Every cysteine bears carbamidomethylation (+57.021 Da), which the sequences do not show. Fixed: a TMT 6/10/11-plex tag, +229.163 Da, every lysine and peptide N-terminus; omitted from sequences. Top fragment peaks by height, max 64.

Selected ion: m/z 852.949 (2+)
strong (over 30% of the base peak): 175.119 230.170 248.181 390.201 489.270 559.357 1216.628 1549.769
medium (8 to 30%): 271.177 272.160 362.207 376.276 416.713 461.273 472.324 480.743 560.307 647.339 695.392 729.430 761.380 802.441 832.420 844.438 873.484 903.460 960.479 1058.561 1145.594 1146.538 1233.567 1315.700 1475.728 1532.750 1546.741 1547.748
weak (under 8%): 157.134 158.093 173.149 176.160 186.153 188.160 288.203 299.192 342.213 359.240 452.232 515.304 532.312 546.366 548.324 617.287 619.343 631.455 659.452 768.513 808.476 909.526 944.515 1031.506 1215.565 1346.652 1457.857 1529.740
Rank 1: CVASNAAGADSLAIR [high]
PTMs: only the fixed ones
Elemental formula: C67[13C]4H122N21[15N]O24S
Cleavages seen: 14 of 14
Protein: Matrix-remodeling-associated protein 5 (MXRA5, Q9NR99)
Measured neutral mass: 1703.883 Da
Peak annotations: [(559.357, "y5"), (390.201, "b1"), (230.170, "whole tag"), (175.119, "y1"), (1216.628, "y13"), (489.270, "b2"), (362.207, "a1"), (560.307, "b3"), (761.380, "b5"), (1145.594, "y12"), (1315.700, "y14"), (832.420, "b6"), (903.460, "b7"), (1146.538, "b10"), (461.273, "a2"), (873.484, "y9"), (647.339, "b4"), (1058.561, "y11"), (272.160, "internal SLA"), (844.438, "p-NH3++"), (960.479, "b8"), (472.324, "y4"), (802.441, "y8"), (1233.567, "b11"), (271.177, "y2-NH3"), (158.093, "y1-NH3"), (1215.565, "b11-H2O"), (1346.652, "b12"), (944.515, "y10"), (342.213, "y3-NH3"), (532.312, "a3"), (359.240, "y3"), (1031.506, "b9"), (288.203, "y2"), (619.343, "a4")]

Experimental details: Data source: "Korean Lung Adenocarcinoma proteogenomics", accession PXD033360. Organism(s): Homo sapiens. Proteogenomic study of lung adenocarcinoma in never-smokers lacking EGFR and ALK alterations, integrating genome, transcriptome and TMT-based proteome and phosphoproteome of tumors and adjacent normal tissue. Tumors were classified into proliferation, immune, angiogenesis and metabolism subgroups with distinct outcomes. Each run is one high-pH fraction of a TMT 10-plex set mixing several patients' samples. The sample: material: lung tissue; clinical group: never-smoker lung adenocarcinoma without EGFR or ALK alteration; extract: tryptic peptides, high-pH reversed-phase fraction, global proteome; fraction: 9. Proteolytic enzyme: trypsin. Instrument = Q Exactive; fragmentation = HCD.